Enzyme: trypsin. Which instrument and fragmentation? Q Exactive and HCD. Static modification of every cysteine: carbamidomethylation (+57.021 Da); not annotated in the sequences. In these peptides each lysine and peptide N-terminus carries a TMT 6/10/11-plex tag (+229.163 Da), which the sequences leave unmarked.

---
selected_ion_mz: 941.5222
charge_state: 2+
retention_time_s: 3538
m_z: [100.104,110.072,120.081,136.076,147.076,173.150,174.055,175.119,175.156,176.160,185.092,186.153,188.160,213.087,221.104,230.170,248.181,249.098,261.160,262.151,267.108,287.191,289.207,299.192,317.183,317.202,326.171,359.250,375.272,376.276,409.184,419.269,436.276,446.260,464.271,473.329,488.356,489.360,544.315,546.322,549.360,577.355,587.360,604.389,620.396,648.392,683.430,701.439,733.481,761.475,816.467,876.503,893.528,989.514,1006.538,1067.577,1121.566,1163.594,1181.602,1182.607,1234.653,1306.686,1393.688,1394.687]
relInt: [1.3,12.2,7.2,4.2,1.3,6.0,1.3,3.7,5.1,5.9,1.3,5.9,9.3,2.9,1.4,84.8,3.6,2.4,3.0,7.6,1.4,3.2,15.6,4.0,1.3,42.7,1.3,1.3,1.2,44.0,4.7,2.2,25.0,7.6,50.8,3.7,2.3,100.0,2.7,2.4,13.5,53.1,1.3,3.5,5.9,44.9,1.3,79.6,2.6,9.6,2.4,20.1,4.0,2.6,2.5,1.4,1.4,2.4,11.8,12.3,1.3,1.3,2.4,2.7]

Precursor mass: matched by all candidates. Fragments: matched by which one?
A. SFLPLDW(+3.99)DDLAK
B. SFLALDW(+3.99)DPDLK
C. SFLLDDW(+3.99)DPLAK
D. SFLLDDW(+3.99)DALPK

Candidate B. Ion matches (b and y): 4 for A, 16 for B, 4 for C and 5 for D.

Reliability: 90%
Annotation: 376.276 [y1], 489.360 [y2], 604.389 [y3], 701.439 [y4], 816.467 [y5], 1006.538 [y6], 1121.566 [y7], 1234.653 [y8], 317.202 [b1], 464.271 [b2], 577.355 [b3], 648.392 [b4], 761.475 [b5], 876.503 [b6], 1181.602 [b8], 1393.688 [b10], 359.250 [y1-NH3], 587.360 [y3-NH3], 683.430 [y4-H2O], 989.514 [y6-NH3], 446.260 [b2-H2O], 1163.594 [b8-H2O], 289.207 [a1], 436.276 [a2], 549.360 [a3], 620.396 [a4], 733.481 [a5], 185.092 [internal DP-CO], 213.087 [internal DP], 261.160 [internal FL], 326.171 [internal PDL], 120.081 [imm(F)], 230.170 [intact tag], 1182.607 [b8 isotope], 1394.687 [b10 isotope]